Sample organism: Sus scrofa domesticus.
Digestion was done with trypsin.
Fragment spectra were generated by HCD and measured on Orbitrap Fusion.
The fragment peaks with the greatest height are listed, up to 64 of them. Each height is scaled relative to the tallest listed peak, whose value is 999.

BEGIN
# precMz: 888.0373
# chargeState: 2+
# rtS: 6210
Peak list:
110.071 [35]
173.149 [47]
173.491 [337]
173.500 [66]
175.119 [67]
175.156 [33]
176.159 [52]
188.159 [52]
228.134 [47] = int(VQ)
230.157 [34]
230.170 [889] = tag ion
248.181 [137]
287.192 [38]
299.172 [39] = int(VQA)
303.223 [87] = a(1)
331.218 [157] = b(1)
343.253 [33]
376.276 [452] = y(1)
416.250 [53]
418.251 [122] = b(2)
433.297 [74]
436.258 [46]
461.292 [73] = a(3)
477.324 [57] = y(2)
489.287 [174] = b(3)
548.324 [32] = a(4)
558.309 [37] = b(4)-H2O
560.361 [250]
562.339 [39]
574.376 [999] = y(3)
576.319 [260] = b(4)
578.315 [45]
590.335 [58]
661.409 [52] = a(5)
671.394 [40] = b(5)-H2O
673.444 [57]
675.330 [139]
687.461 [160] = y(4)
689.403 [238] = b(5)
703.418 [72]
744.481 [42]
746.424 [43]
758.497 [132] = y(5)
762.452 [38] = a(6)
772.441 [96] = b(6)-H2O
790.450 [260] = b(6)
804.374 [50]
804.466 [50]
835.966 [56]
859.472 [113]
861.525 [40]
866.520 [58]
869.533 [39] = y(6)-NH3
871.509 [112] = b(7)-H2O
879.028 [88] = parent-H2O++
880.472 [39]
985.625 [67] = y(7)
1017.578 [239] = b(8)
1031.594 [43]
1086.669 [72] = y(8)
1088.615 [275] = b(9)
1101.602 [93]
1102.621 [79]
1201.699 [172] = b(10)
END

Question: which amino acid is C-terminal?
K (lysine).

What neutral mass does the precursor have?
A neutral mass of 1774.060 Da follows from (m/z − 1.00728) × 2.

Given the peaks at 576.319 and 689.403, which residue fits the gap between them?
The observed gap, 113.084, agrees with the residue mass of leucine or isoleucine (L/I), 113.084.

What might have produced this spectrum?
(+229.16)-TSASLTVQALPTK(+229.16)
Estimated probability: 99%